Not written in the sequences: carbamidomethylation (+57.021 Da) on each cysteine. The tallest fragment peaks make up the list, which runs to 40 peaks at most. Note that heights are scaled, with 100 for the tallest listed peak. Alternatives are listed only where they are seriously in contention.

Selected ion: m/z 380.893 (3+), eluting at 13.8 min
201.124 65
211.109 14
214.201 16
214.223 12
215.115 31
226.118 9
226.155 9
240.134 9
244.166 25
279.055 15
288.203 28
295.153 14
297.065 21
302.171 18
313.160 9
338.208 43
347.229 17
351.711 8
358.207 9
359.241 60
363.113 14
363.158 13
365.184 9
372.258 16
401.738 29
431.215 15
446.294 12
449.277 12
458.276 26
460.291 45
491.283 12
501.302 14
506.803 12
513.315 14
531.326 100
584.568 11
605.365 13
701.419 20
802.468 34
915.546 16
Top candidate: AGPLTK(+72.02)EKPK (75%); something unlisted (25%)
Identified fragments: y(8)+++ (338.21); y(6) (802.47); y(6)++ (401.74); y(7)++ (458.28); y(2) (244.17); y(5) (701.42); y(3) (372.26); y(7) (915.55); int TK(+72.02)E (431.22); y(4) (501.30); y(8)++ (506.80); y(7)-H2O++ (449.28); y(2)-H2O (226.16); b(3) (226.12)

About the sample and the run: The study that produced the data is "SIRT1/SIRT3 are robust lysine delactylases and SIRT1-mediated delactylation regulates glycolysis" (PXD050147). Species sampled: Homo sapiens. The sample: strain: HepG2; material: cells; health: hepatoblastoma; genotype: SIRT1 knockout; extract: lysine lactylation peptide enrichment (pan anti-Kla). Proteins were proteolysed with trypsin. Acquisition details: instrument Q Exactive HF, fragmentation HCD.